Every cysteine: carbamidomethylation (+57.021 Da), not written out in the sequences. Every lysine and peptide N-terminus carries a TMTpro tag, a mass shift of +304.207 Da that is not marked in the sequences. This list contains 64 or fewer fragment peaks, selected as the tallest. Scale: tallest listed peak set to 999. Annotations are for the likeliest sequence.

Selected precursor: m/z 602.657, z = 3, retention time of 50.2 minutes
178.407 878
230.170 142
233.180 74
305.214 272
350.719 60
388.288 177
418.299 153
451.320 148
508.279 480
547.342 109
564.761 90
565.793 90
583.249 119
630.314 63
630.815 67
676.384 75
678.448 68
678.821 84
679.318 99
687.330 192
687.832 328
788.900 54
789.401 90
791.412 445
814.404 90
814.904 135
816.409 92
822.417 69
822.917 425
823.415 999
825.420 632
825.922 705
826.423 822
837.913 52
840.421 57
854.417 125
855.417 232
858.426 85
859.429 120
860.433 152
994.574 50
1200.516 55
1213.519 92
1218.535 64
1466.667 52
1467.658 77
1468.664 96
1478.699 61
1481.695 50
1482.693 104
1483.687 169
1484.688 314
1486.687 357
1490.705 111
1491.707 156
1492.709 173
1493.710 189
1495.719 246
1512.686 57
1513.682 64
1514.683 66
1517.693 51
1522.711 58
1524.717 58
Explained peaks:
451.320 y1+ +K
678.448 y3+ +IN
508.279 y5++ +WE[+21.9819]
565.793 y6++ +D
630.314 y7++ +E
418.299 b1+ +L
547.342 b2+ +E
676.384 b3+ +E
791.412 b4+ +D
305.214 tag ion
630.815 y7++ 13C
Potential peptides: {"LEEDWEINK with a sodium ion in place of a proton (+21.982 Da) (unlocalised)": 0.40}

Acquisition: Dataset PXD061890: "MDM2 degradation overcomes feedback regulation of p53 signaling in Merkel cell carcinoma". Sample source (organism): Homo sapiens. Digestion was done with trypsin. Instrument used: Orbitrap Fusion Lumos. Fragmentation used: HCD.